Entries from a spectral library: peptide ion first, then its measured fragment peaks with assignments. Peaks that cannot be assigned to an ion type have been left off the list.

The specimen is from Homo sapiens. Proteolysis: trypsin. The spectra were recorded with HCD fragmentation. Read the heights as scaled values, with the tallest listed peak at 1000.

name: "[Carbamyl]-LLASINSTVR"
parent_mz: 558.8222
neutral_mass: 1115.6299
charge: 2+
mzs: [157.097,157.133,173.128,175.119,185.128,201.123,202.081,242.186,254.149,257.160,270.181,272.160,341.219,375.237,410.239,462.267,576.309,672.366,689.396,758.411,759.402,776.425,829.451,830.443,847.461,942.532,943.517,960.546]
intensities: [442,19,21,66,16,15,11,54,44,13,500,22,119,20,65,87,330,19,246,50,27,929,107,60,1000,15,17,303]
ann: ["b1","int(LA-28)","int(SI-28)","y1","int(LA)","int(SI)","int(NS)","a2","int(LAS-18)","y2-17","b2","int(LAS)","b3","y3","b4-18","y4","y5","y6-17","y6","y7-18","y7-17","y7","y8-18","y8-17","y8","b9","y9-17","y9"]
Confidence: 99%

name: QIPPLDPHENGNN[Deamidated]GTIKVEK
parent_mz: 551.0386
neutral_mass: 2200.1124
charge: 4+
mzs: [110.073,129.104,130.088,147.114,195.115,214.157,224.142,235.122,242.152,258.148,276.159,326.174,364.165,375.227,387.743,423.228,445.257,480.912,490.756,491.010,503.326,513.264,587.814,616.411,621.653,646.361,652.338,654.004,657.346,717.459,720.866,760.389,760.884,769.391,774.481,889.508,931.970,1174.624]
intensities: [36,116,41,94,26,460,105,135,105,46,56,162,29,81,56,1000,27,70,49,39,67,461,37,54,108,111,70,343,28,28,64,36,90,251,89,44,72,27]
ann: ["imm(H)","y1-18","y1-17","y1","int(PP)","a2","b2-18","int(PH)","b2","y2-18","y2","int(PLD)","int(PHE)","y3","y7^2+","int(PPLD)","y8^2+","y13^3+","y18^4+","y18^4+ M+1","y4","y14^3+","y11^2+","y5","y17^3+","b6-18","y12^2+","y18^3+","int(PPLDPH)","y6","y13^2+","y14-18^2+","y14-17^2+","y14^2+","y7","y8","y17^2+","y11"]
Confidence: 98%